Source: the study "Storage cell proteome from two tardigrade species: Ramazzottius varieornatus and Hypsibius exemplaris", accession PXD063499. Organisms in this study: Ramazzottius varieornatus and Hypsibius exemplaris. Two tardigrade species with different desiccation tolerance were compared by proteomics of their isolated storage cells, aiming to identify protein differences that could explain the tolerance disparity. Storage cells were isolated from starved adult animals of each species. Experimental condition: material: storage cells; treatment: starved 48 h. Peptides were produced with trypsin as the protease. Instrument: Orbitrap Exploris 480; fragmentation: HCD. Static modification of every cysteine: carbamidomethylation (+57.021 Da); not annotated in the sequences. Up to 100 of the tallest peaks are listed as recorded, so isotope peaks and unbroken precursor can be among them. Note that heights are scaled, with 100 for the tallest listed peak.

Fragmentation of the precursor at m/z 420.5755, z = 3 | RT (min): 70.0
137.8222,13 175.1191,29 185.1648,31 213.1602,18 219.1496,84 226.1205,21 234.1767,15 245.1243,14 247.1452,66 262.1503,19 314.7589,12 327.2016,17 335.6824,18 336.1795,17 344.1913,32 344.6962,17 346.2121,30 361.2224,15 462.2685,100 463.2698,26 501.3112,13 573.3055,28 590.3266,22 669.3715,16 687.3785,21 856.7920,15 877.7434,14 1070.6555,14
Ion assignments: 175.1191 y1, 185.1648 VI-CO internal, 213.1602 VI internal, 219.1496 a2, 226.1205 PQ internal, 245.1243 y2-NH3, 247.1452 b2, 262.1503 y2, 327.2016 VIN internal, 335.6824 y6-NH3^2, 344.1913 y6^2, 344.6962 y6^2 isotope, 346.2121 b3, 361.2224 y3, 462.2685 y4, 463.2698 y4 isotope, 573.3055 y5-NH3, 590.3266 y5, 669.3715 y6-H2O, 687.3785 y6
Possible sequences:
1) FVVINPQTVSR	99%
PTMs: none
Theoretical neutral mass: 1258.7034 Da
Error: +1.0 ppm
Explained intensity: 85%
Backbone bonds with an ion: 8 of 10
From protein: Vitellogenin-6 (BV898_04117, A0A1W0X3L9)
Residues: 943-953
Organism: Hypsibius exemplaris